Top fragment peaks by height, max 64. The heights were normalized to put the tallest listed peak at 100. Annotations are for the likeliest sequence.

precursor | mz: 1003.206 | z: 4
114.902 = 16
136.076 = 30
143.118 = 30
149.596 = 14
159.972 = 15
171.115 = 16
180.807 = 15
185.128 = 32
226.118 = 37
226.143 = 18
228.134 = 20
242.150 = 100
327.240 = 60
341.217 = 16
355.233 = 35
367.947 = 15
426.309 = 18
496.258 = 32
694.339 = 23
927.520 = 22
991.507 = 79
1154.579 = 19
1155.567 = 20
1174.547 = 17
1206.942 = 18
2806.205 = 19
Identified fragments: y6 = 694.339, y9 = 991.507, y9^2 = 496.258, y10 = 1154.579, b2 = 185.128, b3 = 242.150, b4 = 355.233, a4 = 327.240, int. QP = 226.118, int. VQ = 228.134, int. IVQ = 341.217, immonium Y = 136.076
Ranked matches: {"LAGIVQPNDGQC[+57.0215]HVGSDNHYSASTTMDYPSLGLM[+15.9949]TEK": 0.60, "something unlisted": 0.40}
Measured neutral mass: 4008.795 Da

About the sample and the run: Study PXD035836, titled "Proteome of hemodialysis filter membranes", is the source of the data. Sample organism: Homo sapiens. The proteins were cleaved with trypsin. Dissociation method: HCD.